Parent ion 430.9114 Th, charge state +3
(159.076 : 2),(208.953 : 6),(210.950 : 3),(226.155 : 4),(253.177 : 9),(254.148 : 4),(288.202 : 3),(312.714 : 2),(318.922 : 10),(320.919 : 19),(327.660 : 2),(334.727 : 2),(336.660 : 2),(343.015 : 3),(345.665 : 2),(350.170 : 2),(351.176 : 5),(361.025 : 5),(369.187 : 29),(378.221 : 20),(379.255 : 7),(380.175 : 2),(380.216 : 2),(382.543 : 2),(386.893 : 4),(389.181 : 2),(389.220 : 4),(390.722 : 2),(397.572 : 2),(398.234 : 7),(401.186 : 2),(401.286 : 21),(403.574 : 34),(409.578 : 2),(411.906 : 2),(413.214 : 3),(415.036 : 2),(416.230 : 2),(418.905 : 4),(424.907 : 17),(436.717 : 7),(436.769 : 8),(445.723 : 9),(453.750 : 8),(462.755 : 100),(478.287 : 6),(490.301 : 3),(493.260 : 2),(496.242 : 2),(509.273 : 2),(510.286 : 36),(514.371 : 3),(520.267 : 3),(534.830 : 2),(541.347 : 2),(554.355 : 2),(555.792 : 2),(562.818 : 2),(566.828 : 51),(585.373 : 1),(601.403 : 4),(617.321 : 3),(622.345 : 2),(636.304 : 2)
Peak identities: 288.202 (y2), 401.286 (y3), 514.371 (y4), 601.403 (y5), 379.255 (y6²⁺), 436.769 (y7²⁺), 510.286 (y8²⁺), 566.828 (y9²⁺), 378.221 (y9³⁺), 411.906 (y10³⁺), 159.076 (b2), 345.665 (b6²⁺), 389.181 (b7²⁺), 445.723 (b8²⁺), 478.287 (y8-CH4SO²⁺), 534.830 (y9-CH4SO²⁺), 254.148 (b3-H2O), 401.186 (b4-H2O), 336.660 (b6-H2O²⁺), 380.175 (b7-H2O²⁺), 436.717 (b8-H2O²⁺), 493.260 (b9-H2O²⁺), 409.578 (precursor-CH4SO³⁺), 424.907 (precursor-H2O³⁺)
Suggested sequence: GTIM(ox)DRSIILR
Posterior probability: 0.99
Also possible: none found
Formula: C54H99N17O17S | Monoisotopic mass: 1289.7126 Da | Bonds covered: 9 of 10 | Protein match: Ubiquitin conjugation factor E4 B (UBE4B, O95155) | Precursor neutral mass: 1289.712 Da | Order taken from the database: L10-R11

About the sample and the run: The sample originates from Homo sapiens. Experimental condition: extract: HLA ligand immunoaffinity purification; method: Orbitrap Fusion Lumos DDA. Peptides analyzed as is, no protease digest. The experiment used CID for fragmentation.